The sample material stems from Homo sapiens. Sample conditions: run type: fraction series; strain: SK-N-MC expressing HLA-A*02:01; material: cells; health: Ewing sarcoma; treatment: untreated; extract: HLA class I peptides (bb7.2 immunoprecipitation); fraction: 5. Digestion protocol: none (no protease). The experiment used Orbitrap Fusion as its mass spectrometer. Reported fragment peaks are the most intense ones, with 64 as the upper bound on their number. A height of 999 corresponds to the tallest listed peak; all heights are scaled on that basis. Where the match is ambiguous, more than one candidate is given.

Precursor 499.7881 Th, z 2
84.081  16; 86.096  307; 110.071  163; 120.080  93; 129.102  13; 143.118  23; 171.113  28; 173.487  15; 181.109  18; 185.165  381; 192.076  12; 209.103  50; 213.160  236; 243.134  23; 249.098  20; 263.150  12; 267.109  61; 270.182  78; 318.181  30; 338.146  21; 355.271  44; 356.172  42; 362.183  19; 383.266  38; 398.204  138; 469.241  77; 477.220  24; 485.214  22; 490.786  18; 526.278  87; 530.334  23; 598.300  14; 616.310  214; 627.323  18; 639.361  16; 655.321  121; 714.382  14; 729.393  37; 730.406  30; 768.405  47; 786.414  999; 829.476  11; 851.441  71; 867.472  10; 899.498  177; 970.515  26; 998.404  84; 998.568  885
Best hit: VLGLFAHEL
Conf.: confident
Alternative assignments: none close
Elemental formula: C48H75N11O12
Theoretical neutral mass: 997.5597 Da
Matched intensity: 88%
Bonds covered: 7 of 8
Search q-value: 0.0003
Taxon: Homo sapiens
Measured neutral mass: 997.562 Da
Fragment assignments: 786.414 [y7], 998.568 [precursor], 185.165 [a2], 86.096 [imm L/I], 213.160 [b2], 616.310 [y5], 899.498 [y8], 110.071 [imm H], 398.204 [y3], 120.080 [imm F], 270.182 [b3], 469.241 [y4], 267.109 [int. HE], 209.103 [int. AH], 768.405 [y7-H2O], 355.271 [a4], 356.172 [int. FAH], 383.266 [b4], 729.393 [y6], 318.181 [int. GLF], 171.113 [int. LG], 243.134 [y2-H2O], 143.118 [int. LG-CO], 530.334 [b5], 485.214 [int. FAHE], 338.146 [int. AHE], 249.098 [int. HE-H2O], 490.786 [precursor-H2O^2], 181.109 [int. AH-CO], 598.300 [y5-H2O], 867.472 [b8]